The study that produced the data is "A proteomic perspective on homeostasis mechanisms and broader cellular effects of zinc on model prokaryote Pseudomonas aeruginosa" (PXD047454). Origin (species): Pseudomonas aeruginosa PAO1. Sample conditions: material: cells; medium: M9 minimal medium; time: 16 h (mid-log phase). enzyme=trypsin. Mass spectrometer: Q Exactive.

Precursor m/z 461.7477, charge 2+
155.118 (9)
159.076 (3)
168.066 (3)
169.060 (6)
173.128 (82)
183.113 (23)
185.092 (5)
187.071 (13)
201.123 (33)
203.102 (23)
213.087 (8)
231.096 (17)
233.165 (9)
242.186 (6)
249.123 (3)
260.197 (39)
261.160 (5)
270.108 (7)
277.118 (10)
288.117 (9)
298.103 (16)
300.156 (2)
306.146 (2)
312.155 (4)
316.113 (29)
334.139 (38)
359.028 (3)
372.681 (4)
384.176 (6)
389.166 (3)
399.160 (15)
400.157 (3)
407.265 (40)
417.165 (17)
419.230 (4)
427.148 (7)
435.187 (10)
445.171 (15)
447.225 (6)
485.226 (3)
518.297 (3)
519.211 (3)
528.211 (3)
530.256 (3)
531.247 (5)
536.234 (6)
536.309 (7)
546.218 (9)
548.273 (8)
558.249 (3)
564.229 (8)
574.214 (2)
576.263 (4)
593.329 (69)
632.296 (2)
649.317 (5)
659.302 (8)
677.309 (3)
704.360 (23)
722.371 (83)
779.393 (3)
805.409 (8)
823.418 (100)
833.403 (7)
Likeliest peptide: VTEGEFLK
Confidence in the match: 0.99
Other candidates: n/a
Modified residues: none
Formula: C42H67N9O14
Protein's organism: Pseudomonas aeruginosa
Order taken from the database: L7-K8
Annotated peaks: 260.197 -> y2, 407.265 -> y3, 536.309 -> y4, 593.329 -> y5, 722.371 -> y6, 823.418 -> y7, 201.123 -> b2, 242.186 -> y2-H2O, 518.297 -> y4-H2O, 704.360 -> y6-H2O, 805.409 -> y7-H2O, 183.113 -> b2-H2O, 312.155 -> b3-H2O, 173.128 -> a2, 159.076 -> internal-EG-CO, 169.060 -> internal-EG-H2O, 187.071 -> internal-EG, 203.102 -> internal-TE-CO, 213.087 -> internal-TE-H2O, 231.096 -> internal-TE, 233.165 -> internal-FL-CO, 249.123 -> internal-EF-CO, 261.160 -> internal-FL, 270.108 -> internal-TEG-H2O, 277.118 -> internal-EF, 288.117 -> internal-TEG, 298.103 -> internal-EGE-H2O, 316.113 -> internal-EGE, 334.139 -> internal-GEF, 447.225 -> internal-GEFL